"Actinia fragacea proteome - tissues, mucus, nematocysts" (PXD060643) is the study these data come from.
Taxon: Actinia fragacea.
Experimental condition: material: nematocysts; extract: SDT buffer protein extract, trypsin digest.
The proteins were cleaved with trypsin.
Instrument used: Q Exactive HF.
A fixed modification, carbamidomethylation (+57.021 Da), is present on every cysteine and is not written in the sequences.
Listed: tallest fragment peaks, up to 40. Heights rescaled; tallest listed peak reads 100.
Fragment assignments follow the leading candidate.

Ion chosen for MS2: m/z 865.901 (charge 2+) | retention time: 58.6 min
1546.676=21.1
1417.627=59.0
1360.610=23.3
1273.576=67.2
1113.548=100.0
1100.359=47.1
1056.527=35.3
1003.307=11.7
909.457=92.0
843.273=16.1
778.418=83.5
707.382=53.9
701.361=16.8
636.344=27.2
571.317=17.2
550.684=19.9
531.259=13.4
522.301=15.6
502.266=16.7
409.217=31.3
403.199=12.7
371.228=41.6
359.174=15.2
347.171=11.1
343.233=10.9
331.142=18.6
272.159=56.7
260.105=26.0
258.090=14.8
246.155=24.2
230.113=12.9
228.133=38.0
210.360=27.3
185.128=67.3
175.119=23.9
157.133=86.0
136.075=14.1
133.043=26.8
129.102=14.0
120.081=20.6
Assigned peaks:
120.081	immonium F
133.043	immonium C(cam)
136.075	immonium Y
157.133	a2
175.119	y1
185.128	b2
228.133	int NL
246.155	y2
409.217	y3
522.301	y4
636.344	y5
707.382	y6
778.418	y7
909.457	y8
1056.527	y9
1113.548	y10
1273.576	y11
1360.610	y12
1417.627	y13
1546.676	y14
Peptide call: ALEGSCGFMAANLYAR
Probability correct: 0.99
Elemental formula: C74H115N21O23S2 | Calculated monoisotopic mass: 1729.7916 Da | From protein: Coatomer subunit beta (LOC116298079, A0A6P8IBR2) | Measured neutral mass: 1729.787 Da